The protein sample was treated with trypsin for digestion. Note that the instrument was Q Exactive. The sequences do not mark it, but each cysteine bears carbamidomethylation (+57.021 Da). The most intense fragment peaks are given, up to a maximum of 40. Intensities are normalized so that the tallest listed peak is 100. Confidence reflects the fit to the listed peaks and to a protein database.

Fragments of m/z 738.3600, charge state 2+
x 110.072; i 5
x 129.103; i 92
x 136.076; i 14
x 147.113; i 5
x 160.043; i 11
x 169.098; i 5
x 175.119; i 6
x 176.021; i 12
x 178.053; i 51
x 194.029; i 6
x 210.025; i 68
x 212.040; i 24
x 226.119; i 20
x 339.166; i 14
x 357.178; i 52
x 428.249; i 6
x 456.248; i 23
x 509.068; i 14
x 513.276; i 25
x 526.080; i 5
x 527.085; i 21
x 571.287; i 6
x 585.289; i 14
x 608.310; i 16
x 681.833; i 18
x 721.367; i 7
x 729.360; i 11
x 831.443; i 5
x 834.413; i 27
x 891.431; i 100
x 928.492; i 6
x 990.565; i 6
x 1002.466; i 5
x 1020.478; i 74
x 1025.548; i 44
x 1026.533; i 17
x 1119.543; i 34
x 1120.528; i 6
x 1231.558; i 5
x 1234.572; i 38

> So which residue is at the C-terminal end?
Arginine, symbol R.

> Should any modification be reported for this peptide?
Yes, the peptide carries acetylation on the N-terminus.

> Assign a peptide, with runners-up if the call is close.
  [Acetyl]-AKDVEGPEGFQTR	secure

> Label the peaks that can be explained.
175.119 = y1; 339.166 = b3-H2O; 357.178 = b3; 428.249 = a4; 456.248 = b4; 585.289 = b5; 608.310 = y5; 681.833 = y12++; 729.360 = prec-H2O++; 834.413 = y7; 891.431 = y8; 1002.466 = y9-H2O; 1020.478 = y9; 1119.543 = y10; 1234.572 = y11

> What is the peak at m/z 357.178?
m/z: 357.178 | Ion: b3 | Description: the first 3 residues (AKD), charge 1+

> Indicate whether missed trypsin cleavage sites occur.
1, namely after K2.

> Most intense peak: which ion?
m/z 891.431 corresponds to y8, i.e. the last 8 residues (GPEGFQTR), charge 1+.

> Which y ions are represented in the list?
y1, y5, y7, y8, y9, y10, y11 and y12.